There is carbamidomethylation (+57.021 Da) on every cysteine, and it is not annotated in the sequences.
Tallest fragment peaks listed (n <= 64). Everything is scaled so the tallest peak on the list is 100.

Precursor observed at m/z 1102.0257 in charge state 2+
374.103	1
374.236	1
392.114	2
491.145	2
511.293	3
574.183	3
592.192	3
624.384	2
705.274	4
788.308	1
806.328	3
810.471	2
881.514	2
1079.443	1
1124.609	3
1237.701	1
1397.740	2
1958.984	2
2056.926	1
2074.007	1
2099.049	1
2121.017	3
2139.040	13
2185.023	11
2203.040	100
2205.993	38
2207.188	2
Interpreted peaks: 2203.040 (prec) | 705.274 (b6) | 806.328 (b7) | 592.192 (b5) | 511.293 (y4) | 1124.609 (y10) | 574.183 (b5-H2O) | 1958.984 (y17) | 624.384 (y5) | 810.471 (y7) | 392.114 (b3) | 1397.740 (y12) | 881.514 (y8) | 788.308 (b7-H2O) | 1237.701 (y11) | 2074.007 (y18) | 2056.926 (b18) | 374.103 (b3-H2O) | 374.236 (y3) | 1079.443 (b9)
Sequence: EDM(+15.99)AELTCLNEASVLHNLK
P(correct): 99%
Molecular formula: C91H151N25O34S2
Theoretical neutral mass: 2202.0297 Da
Error: +3.3 ppm
Matched intensity: 66%
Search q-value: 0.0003
Observed mass: 2202.037 Da

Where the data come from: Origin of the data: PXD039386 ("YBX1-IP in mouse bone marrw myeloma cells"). Biological source: Mus musculus. Sample conditions: material: bone marrow myeloma cells; treatment: immunoprecipitation with anti-YBX1 antibody; extract: YBX1 immunoprecipitate, in-gel trypsin digest. Digestion protease: trypsin. The fragmentation method was CID, and the measurements were made on Q Exactive HF.